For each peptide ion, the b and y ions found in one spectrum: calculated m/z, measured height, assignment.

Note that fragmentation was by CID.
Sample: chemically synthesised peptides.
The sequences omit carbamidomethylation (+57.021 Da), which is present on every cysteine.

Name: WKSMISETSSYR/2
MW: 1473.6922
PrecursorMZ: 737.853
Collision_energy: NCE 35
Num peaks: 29
315.182 135 b2
338.182 13 y2
367.189 12 b6++
402.214 54 b3
415.188 4 y7++
425.214 29 y3
482.234 5 b8++
512.246 48 y4
525.750 2 b9++
533.254 49 b4
537.250 4 y9++
569.266 5 b10++
580.766 2 y10++
613.294 122 y5
644.814 170 y11++
646.338 154 b5
650.798 7 b11++
733.370 1 b6
742.337 11 y6
829.369 539 y7
862.413 44 b7
942.453 256 y8
963.460 28 b8
1050.492 18 b9
1073.493 214 y9
1137.525 6 b10
1160.525 999 y10
1288.620 10 y11
1300.588 24 b11

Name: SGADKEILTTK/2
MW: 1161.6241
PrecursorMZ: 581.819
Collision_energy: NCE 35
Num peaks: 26
216.098 111 b3
230.114 128 b5++
248.160 310 y2
288.192 11 y5++
331.125 443 b4
349.208 532 y3
351.177 9 b7++
407.719 30 b8++
416.761 205 y7++
458.243 35 b9++
459.220 129 b5
462.292 454 y4
474.274 392 y8++
509.793 629 y9++
538.303 507 y10++
575.376 513 y5
588.262 171 b6
701.346 441 b7
704.419 999 y6
814.430 698 b8
832.514 736 y7
915.478 449 b9
947.541 312 y8
1016.526 287 b10
1018.578 62 y9
1075.599 4 y10

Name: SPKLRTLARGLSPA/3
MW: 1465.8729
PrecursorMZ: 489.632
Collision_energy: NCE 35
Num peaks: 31
157.097 32 b3++
185.092 49 b2
187.108 169 y2
274.140 24 y3
291.690 38 b5++
313.187 12 b3
336.195 6 y7++
342.214 29 b6++
387.224 6 y4
398.756 35 b7++
426.271 27 b4
434.274 179 b8++
444.245 24 y5
512.325 25 b9++
521.312 44 y10++
540.835 63 b10++
577.854 178 y11++
582.372 14 b5
597.378 177 b11++
600.346 15 y6
640.893 999 b12++
641.901 440 y12++
671.383 42 y7
683.420 10 b6
689.420 72 b13++
690.428 96 y13++
784.468 15 y8
796.504 1 b7
867.541 4 b8
885.515 16 y9
1080.664 1 b10